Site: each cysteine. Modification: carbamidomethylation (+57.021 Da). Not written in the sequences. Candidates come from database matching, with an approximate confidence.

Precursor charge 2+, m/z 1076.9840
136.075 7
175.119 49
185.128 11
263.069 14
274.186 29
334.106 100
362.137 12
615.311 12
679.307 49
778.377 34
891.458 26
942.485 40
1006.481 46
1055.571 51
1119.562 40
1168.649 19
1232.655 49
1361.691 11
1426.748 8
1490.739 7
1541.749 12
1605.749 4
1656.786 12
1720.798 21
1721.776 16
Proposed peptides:
1) ADM[Oxidation]VDDEELLDLVEM[Oxidation]EVR, probability 0.99
Mods: oxidation on M3 and oxidation on M15 | Chemical formula: C88H145N21O37S2 | Error: -0.8 ppm | Share of listed intensity explained: 93% | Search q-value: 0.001
Peak annotations: 334.106 (b3); 1055.571 (y9-CH4SO); 175.119 (y1); 679.307 (y5); 1232.655 (y10); 1006.481 (y8); 1119.562 (y9); 942.485 (y8-CH4SO); 778.377 (y6); 274.186 (y2); 891.458 (y7); 1720.798 (y14); 1168.649 (y10-CH4SO); 263.069 (int. DM[Oxidation]); 615.311 (y5-CH4SO); 1656.786 (y14-CH4SO); 362.137 (int. DM[Oxidation]V); 1361.691 (y11); 1426.748 (y12-CH4SO); 1490.739 (y12); 1605.749 (y13)

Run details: The sample was digested using trypsin. Acquired on Q Exactive.